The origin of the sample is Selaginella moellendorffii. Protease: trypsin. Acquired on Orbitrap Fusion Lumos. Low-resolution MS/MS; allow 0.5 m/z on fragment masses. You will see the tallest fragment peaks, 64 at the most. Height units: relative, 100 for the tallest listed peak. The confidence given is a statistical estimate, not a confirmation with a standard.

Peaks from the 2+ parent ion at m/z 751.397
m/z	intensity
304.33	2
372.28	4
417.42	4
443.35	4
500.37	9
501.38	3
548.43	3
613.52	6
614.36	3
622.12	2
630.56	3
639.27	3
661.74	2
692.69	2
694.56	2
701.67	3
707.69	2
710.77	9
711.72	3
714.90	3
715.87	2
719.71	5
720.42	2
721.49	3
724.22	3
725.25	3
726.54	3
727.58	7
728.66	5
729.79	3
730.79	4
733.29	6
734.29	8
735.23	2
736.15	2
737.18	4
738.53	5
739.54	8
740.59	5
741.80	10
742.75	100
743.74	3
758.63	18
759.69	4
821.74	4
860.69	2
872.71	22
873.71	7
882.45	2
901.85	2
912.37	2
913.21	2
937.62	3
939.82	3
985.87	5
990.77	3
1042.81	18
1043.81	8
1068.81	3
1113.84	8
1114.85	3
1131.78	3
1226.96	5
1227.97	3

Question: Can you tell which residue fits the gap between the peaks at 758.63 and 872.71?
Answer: Observed 114.08, residue mass 114.04, matched to asparagine (N).

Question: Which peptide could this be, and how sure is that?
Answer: QM(ox)LAGLNPLMIER
Match confidence: firm, 99%

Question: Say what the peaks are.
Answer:
precursor-H2O++: 742.75
y7: 872.71
y6: 758.63
y9: 1042.81
b5-NH3: 500.37
y9 13C: 1043.81
y10: 1113.84
b7-NH3: 727.58
y7 13C: 873.71
b6-NH3: 613.52
y11: 1226.96
b3-NH3: 372.28
y6 13C: 759.69
b4-NH3: 443.35
y3: 417.42
y4: 548.43
y10 13C: 1114.85
b9-NH3: 937.62
b6: 630.56
y11 13C: 1227.97
b10-NH3: 1068.81
b5-NH3 13C: 501.38
b6-NH3 13C: 614.36
b7-H2O: 726.54
y2: 304.33